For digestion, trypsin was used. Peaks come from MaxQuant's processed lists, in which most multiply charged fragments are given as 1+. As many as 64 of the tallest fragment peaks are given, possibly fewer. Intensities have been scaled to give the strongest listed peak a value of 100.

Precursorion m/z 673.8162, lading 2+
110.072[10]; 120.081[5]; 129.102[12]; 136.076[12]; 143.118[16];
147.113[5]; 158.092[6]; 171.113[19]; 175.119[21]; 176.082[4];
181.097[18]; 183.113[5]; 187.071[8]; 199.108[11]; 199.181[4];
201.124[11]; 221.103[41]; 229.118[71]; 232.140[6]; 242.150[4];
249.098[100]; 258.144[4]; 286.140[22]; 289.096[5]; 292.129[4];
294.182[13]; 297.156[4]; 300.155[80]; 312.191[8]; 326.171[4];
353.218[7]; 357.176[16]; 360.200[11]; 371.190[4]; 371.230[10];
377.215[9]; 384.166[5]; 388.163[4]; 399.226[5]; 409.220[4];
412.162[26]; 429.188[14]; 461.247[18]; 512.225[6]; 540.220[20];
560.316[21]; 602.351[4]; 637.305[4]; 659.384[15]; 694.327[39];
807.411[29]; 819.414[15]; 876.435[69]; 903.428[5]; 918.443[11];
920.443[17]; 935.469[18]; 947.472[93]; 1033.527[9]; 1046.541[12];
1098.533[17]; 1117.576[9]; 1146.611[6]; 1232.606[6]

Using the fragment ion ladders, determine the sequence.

The precursor, m/z 673.8162 with charge state 2+, has neutral mass 1345.618 Da.

y ions read from the C-terminal end; the starting point is water plus a proton (19.018):
y1 175.119: +156.101 = R
y3 409.220: +234.101 = maybe A + Y, or F + S, or H + P; order not shown
y5 637.305: +228.085 = maybe M + P, or N + N; order not shown
y6 694.327: +57.022 = G
y7 807.411: +113.084 = L/I
y8 935.469: +128.058 = Q
y9 1098.533: +163.064 = Y
Whole peptide (MH+) minus the last y ion: 248.09 = maybe M(+15.99) + T; order not shown

b ions, from the N-terminus, starting at a proton (1.007):
b2 249.098: +248.091 = maybe M(+15.99) + T; order not shown
b3 412.162: +163.064 = Y
b4 540.220: +128.058 = Q

The steps fix (248.091 Da)YQLG(228.085 Da)(234.101 Da)R, where a mass stands for residues that they leave open. L stands for leucine or isoleucine, which have the same mass.

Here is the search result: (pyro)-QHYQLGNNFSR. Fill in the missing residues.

(pyro)-QH accounts for the 248.091 gap (calc. 248.091).
NN accounts for the 228.085 gap (calc. 228.086).
FS accounts for the 234.101 gap (calc. 234.100).
Total: 1345.616 Da calculated, 1345.618 Da from the precursor.

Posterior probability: 99%
Peaks accounted for: 175.119 [y1], 409.220 [y3], 637.305 [y5], 694.327 [y6], 807.411 [y7], 935.469 [y8], 1098.533 [y9], 249.098 [b2], 412.162 [b3], 540.220 [b4], 158.092 [y1-NH3], 918.443 [y8-NH3], 221.103 [a2], 384.166 [a3], 512.225 [a4], 429.188 [internal-HYQ], 110.072 [Imm-H], 120.081 [Imm-F], 136.076 [Imm-Y]